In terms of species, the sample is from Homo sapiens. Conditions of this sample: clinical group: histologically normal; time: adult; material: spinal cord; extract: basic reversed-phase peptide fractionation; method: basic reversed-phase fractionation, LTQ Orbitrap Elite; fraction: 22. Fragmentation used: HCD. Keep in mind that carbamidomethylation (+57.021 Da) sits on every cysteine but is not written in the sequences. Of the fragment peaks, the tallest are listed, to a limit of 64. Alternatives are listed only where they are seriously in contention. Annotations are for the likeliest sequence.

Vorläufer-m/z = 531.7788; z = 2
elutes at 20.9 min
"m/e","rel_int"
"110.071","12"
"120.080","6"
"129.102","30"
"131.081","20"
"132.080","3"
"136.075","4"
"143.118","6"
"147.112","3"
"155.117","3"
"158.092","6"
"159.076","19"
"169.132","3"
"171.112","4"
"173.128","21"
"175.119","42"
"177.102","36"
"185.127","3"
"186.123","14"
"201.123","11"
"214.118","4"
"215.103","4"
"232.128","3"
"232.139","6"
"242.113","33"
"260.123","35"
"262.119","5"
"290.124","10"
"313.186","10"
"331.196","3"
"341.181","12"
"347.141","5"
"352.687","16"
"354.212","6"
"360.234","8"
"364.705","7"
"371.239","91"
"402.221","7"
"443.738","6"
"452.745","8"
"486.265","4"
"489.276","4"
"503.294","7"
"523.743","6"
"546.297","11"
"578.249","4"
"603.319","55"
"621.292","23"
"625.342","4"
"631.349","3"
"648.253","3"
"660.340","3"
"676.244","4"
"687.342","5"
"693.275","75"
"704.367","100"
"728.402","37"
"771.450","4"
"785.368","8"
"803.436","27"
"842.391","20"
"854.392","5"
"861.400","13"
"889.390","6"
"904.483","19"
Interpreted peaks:
- 175.119: y1
- 232.139: y2
- 360.234: y3
- 489.276: y4
- 546.297: y5
- 603.319: y6
- 704.367: y7
- 352.687: y7^2+
- 803.436: y8
- 402.221: y8^2+
- 904.483: y9
- 452.745: y9^2+
- 159.076: b2
- 260.123: b3
- 158.092: y1-NH3
- 687.342: y7-NH3
- 443.738: y9-H2O^2+
- 242.113: b3-H2O
- 341.181: b4-H2O
- 131.081: a2
- 232.128: a3
- 173.128: internal-TV-CO
- 186.123: internal-KG
- 201.123: internal-TV
Leading candidate: SATVTGGQ[Deamidated]KGR
How sure: 99%
Elemental formula: C42H75N15O17 | Mass error: -3.3 ppm | Matched intensity: 50% | Cleavages seen: 9 of 10 | Source protein: Myelin proteolipid protein (PLP1, P60201) | Location: 114-124 | Taxon: Homo sapiens